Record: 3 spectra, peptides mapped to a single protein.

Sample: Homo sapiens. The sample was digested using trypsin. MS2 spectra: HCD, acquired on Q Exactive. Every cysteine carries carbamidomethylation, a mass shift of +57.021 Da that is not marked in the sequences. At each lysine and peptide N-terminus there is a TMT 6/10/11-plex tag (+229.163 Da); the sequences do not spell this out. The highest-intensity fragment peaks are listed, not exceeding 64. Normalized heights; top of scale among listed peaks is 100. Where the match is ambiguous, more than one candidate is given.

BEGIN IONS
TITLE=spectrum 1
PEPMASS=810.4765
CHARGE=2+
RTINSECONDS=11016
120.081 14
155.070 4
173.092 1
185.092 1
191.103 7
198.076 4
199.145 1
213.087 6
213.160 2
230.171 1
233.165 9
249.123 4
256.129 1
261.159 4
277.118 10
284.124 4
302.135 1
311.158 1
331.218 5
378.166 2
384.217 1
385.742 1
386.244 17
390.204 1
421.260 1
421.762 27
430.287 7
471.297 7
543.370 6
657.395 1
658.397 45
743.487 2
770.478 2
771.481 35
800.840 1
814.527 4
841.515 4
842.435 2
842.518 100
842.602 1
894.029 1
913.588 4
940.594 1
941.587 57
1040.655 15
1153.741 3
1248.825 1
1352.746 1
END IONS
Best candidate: TVLDLAVVLFETA (confidence 99%)
Marked peaks: 191.103 [y2] | 331.218 [b1] | 430.287 [b2] | 543.370 [b3] | 658.397 [b4] | 771.481 [b5] | 842.518 [b6] | 941.587 [b7] | 1040.655 [b8] | 1153.741 [b9] | 173.092 [y2-H2O] | 302.135 [y3-H2O] | 743.487 [a5] | 814.527 [a6] | 913.588 [a7] | 199.145 [int(VV)] | 213.160 [int(VL)] | 233.165 [int(LF-CO)] | 249.123 [int(FE-CO)] | 261.159 [int(LF)] | 277.118 [int(FE)] | 378.166 [int(FET)] | 390.204 [int(LFE)] | 120.081 [immonium F] | 230.171 [whole tag]

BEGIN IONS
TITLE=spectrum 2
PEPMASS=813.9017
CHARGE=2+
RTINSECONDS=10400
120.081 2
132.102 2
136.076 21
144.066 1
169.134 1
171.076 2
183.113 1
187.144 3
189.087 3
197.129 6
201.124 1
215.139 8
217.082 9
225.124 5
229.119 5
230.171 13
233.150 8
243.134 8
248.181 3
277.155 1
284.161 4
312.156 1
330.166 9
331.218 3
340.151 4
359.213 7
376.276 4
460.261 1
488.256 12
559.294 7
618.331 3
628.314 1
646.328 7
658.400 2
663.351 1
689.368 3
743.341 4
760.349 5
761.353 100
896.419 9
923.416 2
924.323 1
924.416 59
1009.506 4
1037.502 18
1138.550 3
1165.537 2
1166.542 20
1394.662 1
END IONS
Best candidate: EEASDYLELDTI (confidence 99%)
Marked peaks: 132.102 [y1] | 233.150 [y2] | 359.213 [b1] | 488.256 [b2] | 559.294 [b3] | 646.328 [b4] | 761.353 [b5] | 924.416 [b6] | 1037.502 [b7] | 1166.542 [b8] | 1394.662 [b10] | 215.139 [y2-H2O] | 330.166 [y3-H2O] | 628.314 [b4-H2O] | 743.341 [b5-H2O] | 331.218 [a1] | 460.261 [a2] | 618.331 [a4] | 896.419 [a6] | 1009.506 [a7] | 1138.550 [a8] | 189.087 [int(DT-CO)] | 201.124 [int(LD-CO)] | 217.082 [int(DT)] | 225.124 [int(LE-H2O)] | 229.119 [int(LD)] | 243.134 [int(LE)] | 277.155 [int(YL)] | 136.076 [immonium Y] | 230.171 [whole tag]

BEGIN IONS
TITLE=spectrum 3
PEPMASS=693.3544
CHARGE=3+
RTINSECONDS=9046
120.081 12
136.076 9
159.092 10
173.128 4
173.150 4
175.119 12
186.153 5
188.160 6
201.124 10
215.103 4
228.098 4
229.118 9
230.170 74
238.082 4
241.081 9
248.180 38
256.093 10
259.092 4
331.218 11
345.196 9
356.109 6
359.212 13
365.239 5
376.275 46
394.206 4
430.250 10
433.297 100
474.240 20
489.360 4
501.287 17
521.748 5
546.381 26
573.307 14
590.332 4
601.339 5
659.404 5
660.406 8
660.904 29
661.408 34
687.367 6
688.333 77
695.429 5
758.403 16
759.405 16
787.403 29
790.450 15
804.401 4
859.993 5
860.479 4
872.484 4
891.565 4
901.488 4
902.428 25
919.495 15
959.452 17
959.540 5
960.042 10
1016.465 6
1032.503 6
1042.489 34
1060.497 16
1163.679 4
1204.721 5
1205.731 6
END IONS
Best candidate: DEVDVDGTVEEDLGK (confidence 99%)
Marked peaks: 376.275 [y1] | 433.297 [y2] | 546.381 [y3] | 661.408 [y4] | 790.450 [y5] | 919.495 [y6] | 345.196 [b1] | 474.240 [b2] | 573.307 [b3] | 688.333 [b4] | 787.403 [b5] | 902.428 [b6] | 959.452 [b7] | 1060.497 [b8] | 901.488 [y6-H2O] | 1042.489 [b8-H2O] | 759.405 [a5] | 1032.503 [a8] | 173.128 [int(TV-CO)] | 201.124 [int(TV)] | 215.103 [int(VD)] | 229.118 [int(EV)] | 241.081 [int(EE-H2O)] | 259.092 [int(EE)] | 230.170 [whole tag]

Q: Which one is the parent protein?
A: Endoplasmin (HSP90B1, P14625).

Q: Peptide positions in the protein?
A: DEVDVDGTVEEDLGK (23-37), EEASDYLELDTI (253-264), TVLDLAVVLFETA (709-721).

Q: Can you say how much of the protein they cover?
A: A total of 40 of 803 residues (5%).